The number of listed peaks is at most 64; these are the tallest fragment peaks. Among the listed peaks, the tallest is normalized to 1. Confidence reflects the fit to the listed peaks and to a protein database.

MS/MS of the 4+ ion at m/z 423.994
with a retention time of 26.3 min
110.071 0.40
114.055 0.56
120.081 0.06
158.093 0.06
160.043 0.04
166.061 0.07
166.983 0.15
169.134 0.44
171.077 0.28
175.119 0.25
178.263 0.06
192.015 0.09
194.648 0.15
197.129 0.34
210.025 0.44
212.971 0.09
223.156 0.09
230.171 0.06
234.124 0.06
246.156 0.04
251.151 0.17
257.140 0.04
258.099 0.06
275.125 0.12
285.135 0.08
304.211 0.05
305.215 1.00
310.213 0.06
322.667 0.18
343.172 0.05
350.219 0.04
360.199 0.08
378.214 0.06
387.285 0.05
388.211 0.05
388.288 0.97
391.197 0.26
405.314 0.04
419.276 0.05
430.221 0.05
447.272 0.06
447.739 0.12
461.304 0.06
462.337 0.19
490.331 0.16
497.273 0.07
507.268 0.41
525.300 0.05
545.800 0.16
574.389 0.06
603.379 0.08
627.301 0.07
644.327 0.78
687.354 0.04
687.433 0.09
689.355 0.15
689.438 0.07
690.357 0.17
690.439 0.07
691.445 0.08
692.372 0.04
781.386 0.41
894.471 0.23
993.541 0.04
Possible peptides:
1) (+42.01)-AGK(+304.21)PVLHHFNAR | 0.90
Mods: acetylation on the N-terminus and a TMTpro tag on K3
Molecular formula: C71[13C]7H122N22[15N]2O18
Bonds covered: 11 of 11
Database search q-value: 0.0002
Observed mass: 1691.947 Da
Residues whose order the peaks leave open: none
Peak assignments: whole tag = 305.215; y5 = 644.327; b1 = 114.055; int PV-CO = 169.134; y4 = 507.268; y6 = 781.386; immonium H = 110.071; int PV = 197.129; b2 = 171.077; y6^2+ = 391.197; y1 = 175.119; y7 = 894.471; int GK(+304.21)-CO = 462.337; y5^2+ = 322.667; int LH = 251.151; int GK(+304.21) = 490.331; y9^2+ = 545.800; y7^2+ = 447.739; int HH = 275.125; int LH-CO = 223.156; int HF = 285.135; y3 = 360.199; b3 = 603.379; y5-NH3 = 627.301; y8^2+ = 497.273; y1-NH3 = 158.093; immonium F = 120.081; int PVLH = 447.272; int PVL = 310.213; y3-NH3 = 343.172; int LHH = 388.211; int HF-CO = 257.140; y8 = 993.541; y2 = 246.156; int VLH = 350.219

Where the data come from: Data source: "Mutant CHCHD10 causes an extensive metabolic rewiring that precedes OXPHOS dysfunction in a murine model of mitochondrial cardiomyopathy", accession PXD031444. The sample originates from Mus musculus. Protein digestion was performed with trypsin. MS/MS on Orbitrap Fusion Lumos, fragmentation by HCD.